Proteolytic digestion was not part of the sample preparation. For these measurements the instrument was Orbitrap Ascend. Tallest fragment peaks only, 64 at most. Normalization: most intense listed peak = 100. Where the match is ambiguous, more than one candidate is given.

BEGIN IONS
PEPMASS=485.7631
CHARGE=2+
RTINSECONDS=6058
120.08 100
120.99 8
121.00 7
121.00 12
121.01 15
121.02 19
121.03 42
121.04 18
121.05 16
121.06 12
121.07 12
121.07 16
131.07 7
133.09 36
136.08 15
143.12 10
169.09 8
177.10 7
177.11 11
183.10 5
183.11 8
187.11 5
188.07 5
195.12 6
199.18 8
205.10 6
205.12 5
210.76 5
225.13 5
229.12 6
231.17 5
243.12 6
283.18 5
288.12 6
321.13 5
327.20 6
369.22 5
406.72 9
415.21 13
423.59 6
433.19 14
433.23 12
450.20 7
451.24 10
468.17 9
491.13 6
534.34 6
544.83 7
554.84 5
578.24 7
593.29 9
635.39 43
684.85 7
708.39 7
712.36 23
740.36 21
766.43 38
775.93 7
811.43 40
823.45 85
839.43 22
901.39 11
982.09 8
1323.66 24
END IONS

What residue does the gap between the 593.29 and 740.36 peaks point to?
The gap comes to 147.07. The residue that fits is phenylalanine (F), residue mass 147.07.

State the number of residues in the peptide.
Residue count: 8.

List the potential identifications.
1. FGMTRFVL (firm, 99%)

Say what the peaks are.
120.08 → F immonium
177.10 → a2
205.10 → b2
231.17 → y2
534.34 → y4
593.29 → b5
635.39 → y5
712.36 → a6
740.36 → b6
766.43 → y6
811.43 → a7
823.45 → y7
839.43 → b7

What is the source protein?
Tyrosine-protein kinase ITK/TSK (ITK, Q08881), residues 501 to 508.